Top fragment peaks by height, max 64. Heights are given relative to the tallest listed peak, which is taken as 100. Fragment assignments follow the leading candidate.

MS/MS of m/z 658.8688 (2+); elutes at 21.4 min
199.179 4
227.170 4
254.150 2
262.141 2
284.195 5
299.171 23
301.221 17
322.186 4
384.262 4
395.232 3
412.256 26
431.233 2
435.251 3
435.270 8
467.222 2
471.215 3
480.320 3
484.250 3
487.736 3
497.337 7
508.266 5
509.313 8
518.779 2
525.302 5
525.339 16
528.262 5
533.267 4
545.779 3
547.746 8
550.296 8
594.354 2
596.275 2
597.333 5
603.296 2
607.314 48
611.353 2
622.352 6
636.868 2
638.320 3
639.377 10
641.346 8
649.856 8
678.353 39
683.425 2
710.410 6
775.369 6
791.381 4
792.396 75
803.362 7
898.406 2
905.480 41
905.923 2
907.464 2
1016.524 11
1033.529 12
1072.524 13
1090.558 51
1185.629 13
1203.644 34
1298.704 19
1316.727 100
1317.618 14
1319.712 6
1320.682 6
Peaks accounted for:
y2 322.186
y3 435.270
y4 550.296
y5 607.314
y6 678.353
y7 792.396
y8 905.480
y9 1033.529
y10 1090.558
y10^2 545.779
y11 1203.644
b3 284.195
b4 412.256
b5 525.339
b6 639.377
b7 710.410
y4-17 533.267
y7-17 775.369
y9-18^2 508.266
y11-18 1185.629
b4-17 395.232
b6-17 622.352
a2 199.179
precursor-18^2 649.856
precursor 1316.727
int LGQ 299.171
Candidate peptides:
* ILGQLNAGDLFR [almost certain]
Mods: none
Elemental formula: C59H97N17O17
Calculated mass: 1315.7248 Da
Bond coverage: 10 of 11
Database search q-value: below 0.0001
From protein: Methionine--tRNA ligase (Amuc_2103, B2UPN4)
Position in protein: 490-501
Taxon: Akkermansia muciniphila
Measured neutral mass: 1315.723 Da
Order taken from the database: F11-R12

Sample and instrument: The specimen is from Akkermansia muciniphila ATCC BAA-835. The sample: strain: ATCC BAA-835; treatment: monoculture; medium: BHI base medium; material: cell pellet; time: 24 h. enzyme=trypsin. MS/MS acquired on timsTOF Pro.